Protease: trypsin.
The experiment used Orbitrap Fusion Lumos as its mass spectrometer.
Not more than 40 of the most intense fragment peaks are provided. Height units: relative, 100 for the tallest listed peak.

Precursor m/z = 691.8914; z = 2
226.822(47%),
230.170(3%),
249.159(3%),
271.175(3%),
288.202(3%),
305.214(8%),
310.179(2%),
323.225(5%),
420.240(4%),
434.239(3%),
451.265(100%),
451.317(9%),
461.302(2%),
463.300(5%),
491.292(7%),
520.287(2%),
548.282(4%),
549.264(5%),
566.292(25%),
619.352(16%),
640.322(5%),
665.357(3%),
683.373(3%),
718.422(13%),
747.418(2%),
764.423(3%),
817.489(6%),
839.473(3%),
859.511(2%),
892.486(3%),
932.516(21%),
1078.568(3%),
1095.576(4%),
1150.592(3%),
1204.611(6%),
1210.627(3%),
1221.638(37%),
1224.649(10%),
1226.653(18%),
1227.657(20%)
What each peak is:
m/z 288.202: y2
m/z 451.265: y3
m/z 566.292: y4
m/z 665.357: y5
m/z 764.423: y6
m/z 892.486: y7
m/z 491.292: b1
m/z 619.352: b2
m/z 718.422: b3
m/z 817.489: b4
m/z 932.516: b5
m/z 1095.576: b6
m/z 271.175: y2-NH3
m/z 434.239: y3-NH3
m/z 548.282: y4-H2O
m/z 549.264: y4-NH3
m/z 463.300: a1
m/z 683.373: p-NH3++
m/z 305.214: intact tag
Possible sequences:
* (tmtpro)-WQVVN(deam)YIR | near certain, 99%
Modifications: a TMTpro tag on the N-terminus and deamidation on N5
Theoretical neutral mass: 1381.7679 Da
Error: +0.3 ppm
Cleavages seen: 6 of 7
Observed mass: 1381.768 Da
Order taken from the database: I7-R8